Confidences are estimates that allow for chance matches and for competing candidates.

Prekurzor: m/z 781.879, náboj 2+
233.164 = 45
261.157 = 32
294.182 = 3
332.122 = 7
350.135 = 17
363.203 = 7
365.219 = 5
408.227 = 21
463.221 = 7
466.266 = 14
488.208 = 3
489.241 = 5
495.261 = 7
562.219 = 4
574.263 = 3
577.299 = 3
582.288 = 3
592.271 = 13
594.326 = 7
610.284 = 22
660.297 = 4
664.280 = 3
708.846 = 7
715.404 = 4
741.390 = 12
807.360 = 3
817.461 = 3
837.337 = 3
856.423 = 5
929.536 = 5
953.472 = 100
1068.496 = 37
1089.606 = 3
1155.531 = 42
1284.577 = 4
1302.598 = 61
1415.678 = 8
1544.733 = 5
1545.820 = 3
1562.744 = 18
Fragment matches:
  294.182 y2 +FK
  365.219 y3 +A
  466.266 y4 +T
  594.326 y5 +Q
  741.390 y6 +F
  856.423 y7 +D
  953.472 y8 +P
  1068.496 y9 +D
  1155.531 y10 +S
  1302.598 y11 +F
  1415.678 y12 +L
  261.157 b2 +FL
  408.227 b3 +F
  495.261 b4 +S
  610.284 b5 +D
  577.299 y5-NH3
  1284.577 y11-H2O
  592.271 b5-H2O
  233.164 a2
  582.288 a5
  1562.744 p
  332.122 internal-FSD-H2O
  350.135 internal-FSD
  463.221 internal-LFSD
  660.297 internal-PDFQTA
Leading candidate: FLFSDPDFQTAFK
Estimated confidence: 0.99
Modified residues: none
Calculated mass: 1561.7453 Da
Backbone bonds with an ion: 11 of 12
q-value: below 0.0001
Taxon: Caulobacter vibrioides
Neutral mass: 1561.743 Da

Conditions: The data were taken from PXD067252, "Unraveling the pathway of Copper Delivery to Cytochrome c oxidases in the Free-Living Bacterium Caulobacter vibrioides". The specimen is from Caulobacter vibrioides NA1000. Conditions of this sample: strain: NA1000; material: whole cells. Digestion: trypsin. Instrument: timsTOF Pro.